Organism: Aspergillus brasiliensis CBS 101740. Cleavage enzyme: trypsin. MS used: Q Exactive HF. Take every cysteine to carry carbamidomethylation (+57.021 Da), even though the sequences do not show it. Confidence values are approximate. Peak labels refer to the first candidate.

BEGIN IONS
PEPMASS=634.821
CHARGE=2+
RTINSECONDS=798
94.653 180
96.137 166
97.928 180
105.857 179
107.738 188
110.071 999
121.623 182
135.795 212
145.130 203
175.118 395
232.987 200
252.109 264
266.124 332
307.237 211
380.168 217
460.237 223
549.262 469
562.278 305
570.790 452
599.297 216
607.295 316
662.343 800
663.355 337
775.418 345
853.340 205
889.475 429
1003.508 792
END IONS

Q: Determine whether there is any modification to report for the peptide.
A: Modifications to report: none.

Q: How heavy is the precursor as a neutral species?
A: Computed: 1267.627 Da. Method: (m/z − 1.00728) × 2.

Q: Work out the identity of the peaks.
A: 175.118 is y1+ +R, 549.262 is y5+, 662.343 is y6+ +I, 775.418 is y7+ +I, 889.475 is y8+ +N, 1003.508 is y9+ +N, 570.790 is y10++ +H, 599.297 is y11++ +G, 266.124 is b3+ +AGH, 380.168 is b4+ +N, 607.295 is b6+ +NI, 562.278 is y10-NH3++, 252.109 is internal HN, 110.071 is imm H

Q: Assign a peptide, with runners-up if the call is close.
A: AGHNNIISEASR
Assignment confidence: almost certain, 99%

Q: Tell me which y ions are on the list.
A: y1, y5, y6, y7, y8, y9, y10 and y11.

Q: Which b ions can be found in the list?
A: b3, b4 and b6.